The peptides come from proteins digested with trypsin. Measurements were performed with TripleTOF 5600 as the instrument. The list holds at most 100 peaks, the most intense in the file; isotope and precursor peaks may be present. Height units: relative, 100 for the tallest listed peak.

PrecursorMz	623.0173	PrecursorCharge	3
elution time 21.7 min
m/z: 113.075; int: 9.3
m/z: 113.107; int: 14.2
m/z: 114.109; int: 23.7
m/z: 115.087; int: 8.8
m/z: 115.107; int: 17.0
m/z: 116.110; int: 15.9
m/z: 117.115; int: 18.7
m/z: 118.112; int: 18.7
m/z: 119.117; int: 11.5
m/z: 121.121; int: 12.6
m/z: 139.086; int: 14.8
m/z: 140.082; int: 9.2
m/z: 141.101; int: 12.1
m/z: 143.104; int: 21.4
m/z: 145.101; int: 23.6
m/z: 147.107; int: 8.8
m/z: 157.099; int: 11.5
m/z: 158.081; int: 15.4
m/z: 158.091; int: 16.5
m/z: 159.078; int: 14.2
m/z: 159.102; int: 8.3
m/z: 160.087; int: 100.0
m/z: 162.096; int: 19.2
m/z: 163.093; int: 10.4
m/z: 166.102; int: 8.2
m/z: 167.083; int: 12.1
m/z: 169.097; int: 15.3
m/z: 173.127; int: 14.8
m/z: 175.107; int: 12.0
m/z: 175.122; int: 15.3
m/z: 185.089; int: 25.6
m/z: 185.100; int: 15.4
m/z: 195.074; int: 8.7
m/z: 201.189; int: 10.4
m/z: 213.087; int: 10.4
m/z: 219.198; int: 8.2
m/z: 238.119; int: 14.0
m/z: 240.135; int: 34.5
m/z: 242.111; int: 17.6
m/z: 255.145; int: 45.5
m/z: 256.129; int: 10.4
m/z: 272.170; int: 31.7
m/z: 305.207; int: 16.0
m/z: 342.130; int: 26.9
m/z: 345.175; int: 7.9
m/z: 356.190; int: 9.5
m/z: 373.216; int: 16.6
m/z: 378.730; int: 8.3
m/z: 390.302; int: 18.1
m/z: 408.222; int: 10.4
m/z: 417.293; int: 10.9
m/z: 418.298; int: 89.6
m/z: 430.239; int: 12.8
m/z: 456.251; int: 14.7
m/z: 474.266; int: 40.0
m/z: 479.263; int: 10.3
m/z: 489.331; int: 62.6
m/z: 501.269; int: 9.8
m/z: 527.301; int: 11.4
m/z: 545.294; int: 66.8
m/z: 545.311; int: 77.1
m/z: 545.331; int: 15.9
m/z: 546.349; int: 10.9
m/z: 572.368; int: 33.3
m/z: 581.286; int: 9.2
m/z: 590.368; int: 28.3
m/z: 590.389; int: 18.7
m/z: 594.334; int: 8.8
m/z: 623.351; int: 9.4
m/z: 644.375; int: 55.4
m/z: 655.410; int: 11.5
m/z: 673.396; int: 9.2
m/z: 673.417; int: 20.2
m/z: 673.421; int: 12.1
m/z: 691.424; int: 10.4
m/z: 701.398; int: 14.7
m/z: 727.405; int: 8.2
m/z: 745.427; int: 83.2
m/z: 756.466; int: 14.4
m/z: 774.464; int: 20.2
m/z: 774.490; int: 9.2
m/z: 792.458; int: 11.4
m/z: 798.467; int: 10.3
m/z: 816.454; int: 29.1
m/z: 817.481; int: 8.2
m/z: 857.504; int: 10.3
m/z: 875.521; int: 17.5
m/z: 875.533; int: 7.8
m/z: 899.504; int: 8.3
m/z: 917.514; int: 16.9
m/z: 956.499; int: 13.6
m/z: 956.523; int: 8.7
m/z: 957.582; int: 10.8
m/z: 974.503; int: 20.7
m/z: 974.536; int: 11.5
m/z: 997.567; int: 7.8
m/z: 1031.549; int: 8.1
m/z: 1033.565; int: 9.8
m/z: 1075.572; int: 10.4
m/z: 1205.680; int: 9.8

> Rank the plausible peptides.
[+304.2054]-IATTTTGTATVATTPR
Match probability: 99%

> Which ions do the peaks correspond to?
175.12 y1, 272.17 y2, 373.22 y3, 474.27 y4, 545.31 y5, 644.38 y6, 745.43 y7, 816.45 y8, 917.51 y9, 974.54 y10, 1075.57 y11, 418.30 b1, 489.33 b2, 590.39 b3, 691.42 b4, 158.09 y1-17, 255.15 y2-17, 356.19 y3-17, 456.25 y4-18, 527.30 y5-18, 727.41 y7-18, 899.50 y9-18, 956.52 y10-18, 479.26 y10-17^2, 572.37 b3-18, 673.42 b4-18, 774.46 b5-18, 875.52 b6-18, 1033.57 b8-18, 1205.68 b10-18, 390.30 a1, 159.08 internal-TG, 113.11 reporter, 114.11 reporter, 115.11 reporter, 116.11 reporter, 117.12 reporter, 118.11 reporter, 119.12 reporter, 121.12 reporter

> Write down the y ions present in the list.
y1, y2, y3, y4, y5, y6, y7, y8, y9, y10 and y11.

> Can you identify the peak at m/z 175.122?
m/z 175.122 = y1; the last residue (R), charge 1+.

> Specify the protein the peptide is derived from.
Nuclear mitotic apparatus protein 1 (Numa1, E9Q7G0), residues 2072 to 2087.